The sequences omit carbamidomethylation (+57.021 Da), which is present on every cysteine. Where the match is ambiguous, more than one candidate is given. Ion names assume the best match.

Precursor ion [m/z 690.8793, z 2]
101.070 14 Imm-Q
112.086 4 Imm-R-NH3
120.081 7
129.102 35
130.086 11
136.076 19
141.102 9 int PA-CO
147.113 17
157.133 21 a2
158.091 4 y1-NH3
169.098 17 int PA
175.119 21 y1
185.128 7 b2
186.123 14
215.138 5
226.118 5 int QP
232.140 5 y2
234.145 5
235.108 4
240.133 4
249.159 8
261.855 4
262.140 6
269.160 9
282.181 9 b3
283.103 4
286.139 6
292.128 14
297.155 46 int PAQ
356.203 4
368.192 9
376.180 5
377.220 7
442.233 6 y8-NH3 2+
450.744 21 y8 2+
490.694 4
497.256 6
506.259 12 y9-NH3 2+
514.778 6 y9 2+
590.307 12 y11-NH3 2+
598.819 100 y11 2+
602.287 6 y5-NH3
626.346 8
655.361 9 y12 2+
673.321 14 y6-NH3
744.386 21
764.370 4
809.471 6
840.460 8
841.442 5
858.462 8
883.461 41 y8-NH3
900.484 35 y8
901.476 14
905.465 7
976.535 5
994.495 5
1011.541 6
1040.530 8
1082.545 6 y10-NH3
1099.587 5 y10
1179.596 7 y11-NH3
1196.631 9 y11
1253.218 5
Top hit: ALPAQPLACARGR
Assignment confidence: 0.99
Runners-up: none
Modifications: only the fixed ones | Molecular formula: C58H101N21O16S | Calculated monoisotopic mass: 1379.7456 Da | Measured neutral mass: 1379.744 Da

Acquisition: The sample: run type: standard. The experiment used HCD for fragmentation. Material: synthetic peptides.